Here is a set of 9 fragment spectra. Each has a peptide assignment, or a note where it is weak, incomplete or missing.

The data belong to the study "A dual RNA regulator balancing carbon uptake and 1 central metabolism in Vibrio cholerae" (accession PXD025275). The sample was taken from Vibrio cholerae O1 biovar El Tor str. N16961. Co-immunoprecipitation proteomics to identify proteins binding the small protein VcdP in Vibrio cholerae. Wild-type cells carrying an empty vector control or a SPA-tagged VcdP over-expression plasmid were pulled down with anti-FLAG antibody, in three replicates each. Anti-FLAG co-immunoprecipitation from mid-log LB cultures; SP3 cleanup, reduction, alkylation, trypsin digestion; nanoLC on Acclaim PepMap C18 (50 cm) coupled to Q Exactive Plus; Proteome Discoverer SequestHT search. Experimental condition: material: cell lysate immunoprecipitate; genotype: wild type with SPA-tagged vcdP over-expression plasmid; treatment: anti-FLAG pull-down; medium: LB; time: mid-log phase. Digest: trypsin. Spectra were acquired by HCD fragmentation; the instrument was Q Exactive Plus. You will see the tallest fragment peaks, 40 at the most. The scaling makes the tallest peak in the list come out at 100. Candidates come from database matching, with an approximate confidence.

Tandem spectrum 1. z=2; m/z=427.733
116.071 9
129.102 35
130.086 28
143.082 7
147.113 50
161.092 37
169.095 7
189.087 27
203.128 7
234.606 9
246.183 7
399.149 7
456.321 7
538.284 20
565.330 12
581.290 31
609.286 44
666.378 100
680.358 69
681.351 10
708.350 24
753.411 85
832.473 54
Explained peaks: -
Rank 1: none found

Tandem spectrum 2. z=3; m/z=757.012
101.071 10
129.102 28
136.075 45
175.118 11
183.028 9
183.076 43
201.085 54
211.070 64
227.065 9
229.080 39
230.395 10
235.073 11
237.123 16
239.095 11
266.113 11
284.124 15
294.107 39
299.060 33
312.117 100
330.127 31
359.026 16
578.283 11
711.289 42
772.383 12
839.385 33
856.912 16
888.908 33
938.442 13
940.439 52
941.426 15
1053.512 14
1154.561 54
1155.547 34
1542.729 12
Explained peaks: -
Rank 1: no peptide assigned

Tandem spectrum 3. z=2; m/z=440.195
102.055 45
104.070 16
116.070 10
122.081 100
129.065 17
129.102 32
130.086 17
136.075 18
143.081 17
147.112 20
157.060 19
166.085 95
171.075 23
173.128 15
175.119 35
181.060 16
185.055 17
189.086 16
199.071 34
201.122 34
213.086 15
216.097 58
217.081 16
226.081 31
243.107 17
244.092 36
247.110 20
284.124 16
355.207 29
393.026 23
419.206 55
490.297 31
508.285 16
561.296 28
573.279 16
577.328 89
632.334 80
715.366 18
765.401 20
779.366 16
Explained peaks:
129.065 b(2)
175.119 y(1)
226.081 b(3)-NH3
243.107 b(3)
355.207 y(3)-CH4SO
419.206 y(3)
573.279 y(5)-CH4SO
Rank 1: AGNAM(ox)PM(ox)R
Est. probability: 30%
Not ruled out: none close

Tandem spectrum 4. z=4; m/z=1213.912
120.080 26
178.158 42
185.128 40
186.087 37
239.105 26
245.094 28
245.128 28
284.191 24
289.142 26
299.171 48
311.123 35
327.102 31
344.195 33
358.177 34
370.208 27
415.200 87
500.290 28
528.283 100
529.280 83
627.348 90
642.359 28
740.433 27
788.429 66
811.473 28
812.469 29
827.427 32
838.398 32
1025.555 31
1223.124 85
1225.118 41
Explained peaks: -
Rank 1: no peptide assigned

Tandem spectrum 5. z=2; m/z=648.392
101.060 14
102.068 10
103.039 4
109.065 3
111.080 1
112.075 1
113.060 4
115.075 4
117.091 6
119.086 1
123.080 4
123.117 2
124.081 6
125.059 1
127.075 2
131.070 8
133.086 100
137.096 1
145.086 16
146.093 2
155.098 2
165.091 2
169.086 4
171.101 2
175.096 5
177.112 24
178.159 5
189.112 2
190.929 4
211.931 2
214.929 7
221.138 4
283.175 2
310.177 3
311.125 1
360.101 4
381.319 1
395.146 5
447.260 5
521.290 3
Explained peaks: -
Rank 1: no confident match

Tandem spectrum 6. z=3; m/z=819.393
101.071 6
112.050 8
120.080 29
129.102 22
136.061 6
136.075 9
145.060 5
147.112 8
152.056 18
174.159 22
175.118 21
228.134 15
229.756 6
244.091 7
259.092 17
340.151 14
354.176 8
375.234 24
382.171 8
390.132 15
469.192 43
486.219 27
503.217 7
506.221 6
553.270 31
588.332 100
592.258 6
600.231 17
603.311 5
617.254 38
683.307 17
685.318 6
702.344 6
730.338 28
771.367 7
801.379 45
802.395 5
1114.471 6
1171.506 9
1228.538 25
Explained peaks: -
Rank 1: no peptide assigned

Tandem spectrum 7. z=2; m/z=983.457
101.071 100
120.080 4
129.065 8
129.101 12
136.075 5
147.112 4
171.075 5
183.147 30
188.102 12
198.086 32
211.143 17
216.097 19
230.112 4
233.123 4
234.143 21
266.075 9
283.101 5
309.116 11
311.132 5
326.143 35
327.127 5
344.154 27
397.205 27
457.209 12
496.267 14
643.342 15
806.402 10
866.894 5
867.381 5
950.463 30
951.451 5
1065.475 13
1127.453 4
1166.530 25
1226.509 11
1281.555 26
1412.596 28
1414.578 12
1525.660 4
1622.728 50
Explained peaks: -
Rank 1: no reliable match

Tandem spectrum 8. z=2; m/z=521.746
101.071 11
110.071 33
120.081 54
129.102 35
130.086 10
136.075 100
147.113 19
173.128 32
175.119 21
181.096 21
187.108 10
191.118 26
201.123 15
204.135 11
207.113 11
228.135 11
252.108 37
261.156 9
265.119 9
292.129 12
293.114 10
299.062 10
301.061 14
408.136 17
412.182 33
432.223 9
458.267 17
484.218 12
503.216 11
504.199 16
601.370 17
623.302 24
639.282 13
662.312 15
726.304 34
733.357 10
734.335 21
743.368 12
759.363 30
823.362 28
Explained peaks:
101.071 imm(Q)
129.102 y(1)-H2O
130.086 y(1)-NH3
136.075 imm(Y)
147.113 y(1)
292.129 b(2)
623.302 y(5)
733.357 y(6)-H2O
734.335 y(6)-NH3
Rank 1: YQQPDTYK
Est. probability: 60%
Not ruled out: none close

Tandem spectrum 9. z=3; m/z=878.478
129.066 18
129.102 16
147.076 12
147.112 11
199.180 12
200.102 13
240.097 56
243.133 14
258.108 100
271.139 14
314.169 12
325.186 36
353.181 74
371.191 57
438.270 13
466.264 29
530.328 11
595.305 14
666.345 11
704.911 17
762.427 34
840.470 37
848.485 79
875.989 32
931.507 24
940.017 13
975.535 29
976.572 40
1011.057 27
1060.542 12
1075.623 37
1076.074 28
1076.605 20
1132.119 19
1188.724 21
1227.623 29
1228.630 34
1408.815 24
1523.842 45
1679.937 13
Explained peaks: -
Rank 1: no reliable match